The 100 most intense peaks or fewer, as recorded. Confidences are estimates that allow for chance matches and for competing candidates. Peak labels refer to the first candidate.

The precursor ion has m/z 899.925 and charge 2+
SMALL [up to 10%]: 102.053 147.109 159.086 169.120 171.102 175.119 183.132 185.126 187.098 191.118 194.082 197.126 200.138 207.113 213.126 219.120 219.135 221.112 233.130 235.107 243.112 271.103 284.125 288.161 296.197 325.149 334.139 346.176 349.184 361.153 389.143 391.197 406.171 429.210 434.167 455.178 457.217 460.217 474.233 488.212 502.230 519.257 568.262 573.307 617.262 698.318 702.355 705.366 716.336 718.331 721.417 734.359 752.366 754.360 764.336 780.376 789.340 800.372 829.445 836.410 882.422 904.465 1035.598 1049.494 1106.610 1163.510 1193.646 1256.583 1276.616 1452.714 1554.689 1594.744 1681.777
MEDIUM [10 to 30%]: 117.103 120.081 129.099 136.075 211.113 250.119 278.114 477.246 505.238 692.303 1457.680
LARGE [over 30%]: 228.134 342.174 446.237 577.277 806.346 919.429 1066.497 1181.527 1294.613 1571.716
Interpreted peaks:
- 175.119: y1 +R
- 349.184: y3 +SS
- 446.237: y4 +P
- 577.277: y5 +M
- 692.303: y6 +D
- 806.346: y7 +N
- 919.429: y8 +L
- 460.217: y8^2
- 1066.497: y9 +F
- 1181.527: y10 +D
- 1294.613: y11 +L
- 1457.680: y12 +Y
- 1571.716: y13 +N
- 228.134: b2 +VQ
- 342.174: b3 +N
- 505.238: b4 +Y
- 429.210: y4-NH3
- 1163.510: y10-H2O
- 1554.689: y13-NH3
- 1681.777: y14-H2O
- 325.149: b3-NH3
- 488.212: b4-NH3
- 200.138: a2
- 477.246: a4
- 250.119: int(NY-CO)
- 278.114: int(NY)
- 391.197: int(NYL)
- 406.171: int(QNY)
- 519.257: int(QNYL)
- 120.081: immonium F
- 136.075: immonium Y
Sequence: VQNYLDFLNDMPSSR, probability 99%
Modifications: none
Formula: C78H119N21O26S
Theoretical neutral mass: 1797.8356 Da
Share of listed intensity explained: 72%
Bond coverage: 12 of 14
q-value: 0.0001
Observed mass: 1797.835 Da
Order not fixed by the main ion series: V1-Q2

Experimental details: Proteolysis: trypsin.